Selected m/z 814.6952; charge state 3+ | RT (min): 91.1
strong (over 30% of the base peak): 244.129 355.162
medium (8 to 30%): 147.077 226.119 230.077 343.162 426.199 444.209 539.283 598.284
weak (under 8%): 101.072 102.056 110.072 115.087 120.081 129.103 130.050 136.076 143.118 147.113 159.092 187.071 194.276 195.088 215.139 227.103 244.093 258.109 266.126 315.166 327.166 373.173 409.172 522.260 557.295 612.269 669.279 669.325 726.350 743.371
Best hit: DNLTLWTADNAGEEGGEAPQEPQ, highly likely
Mods: none
Chemical formula: C102H152N28O42
Calculated mass: 2441.0619 Da
Error: +0.8 ppm
Matched intensity: 87%
Bonds covered: 10 of 22
Measured neutral mass: 2441.064 Da
Labelled peaks:
Q immonium	101.072
E immonium	102.056
y1-NH3	130.050
y1	147.077
W immonium	159.092
int. AD	187.071
int. LT	215.139
y2-H2O	226.119
y2-NH3	227.103
b2	230.077
int. EGG	244.093
y2	244.129
int. QE	258.109
a3	315.166
b3	343.162
y3-H2O	355.162
y3	373.173
b4-H2O	426.199
b4	444.209
b5-H2O	539.283
b5	557.295
y5	598.284
y6	669.325
b6-NH3	726.350
b6	743.371

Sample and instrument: The sample originates from Homo sapiens. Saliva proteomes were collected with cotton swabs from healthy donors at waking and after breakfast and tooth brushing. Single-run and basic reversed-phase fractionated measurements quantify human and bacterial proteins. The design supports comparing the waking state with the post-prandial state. Sample details: material: saliva; clinical group: healthy; fraction: 5. The fragmentation method was HCD.